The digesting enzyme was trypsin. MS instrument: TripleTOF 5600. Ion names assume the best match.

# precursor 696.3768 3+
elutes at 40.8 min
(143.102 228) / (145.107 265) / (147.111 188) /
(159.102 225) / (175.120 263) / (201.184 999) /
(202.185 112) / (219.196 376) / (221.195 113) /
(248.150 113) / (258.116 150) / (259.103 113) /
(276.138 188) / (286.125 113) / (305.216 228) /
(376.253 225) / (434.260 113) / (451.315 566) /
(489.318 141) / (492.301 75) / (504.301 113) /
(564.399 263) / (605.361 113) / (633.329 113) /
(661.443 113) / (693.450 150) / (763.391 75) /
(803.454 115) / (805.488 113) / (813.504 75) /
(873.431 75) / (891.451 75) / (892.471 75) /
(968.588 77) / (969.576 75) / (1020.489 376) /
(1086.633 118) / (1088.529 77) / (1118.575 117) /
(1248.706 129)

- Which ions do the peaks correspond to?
  y1 +K[iTRAQ8plex] 451.315
y2 +L 564.399
y3 +E 693.450
y5 +FQ 968.588
b1 +[iTRAQ8plex]-A 376.253
b2 +Q 504.301
b7 891.451
b8 +E 1020.489
b7-H2O 873.431
a3 605.361
internal GGGS 259.103
intact tag 305.216

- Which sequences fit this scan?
  [iTRAQ8plex]-AQEGGGSEVFQELK[iTRAQ8plex]
P(correct): 0.99
Competing matches: none in contention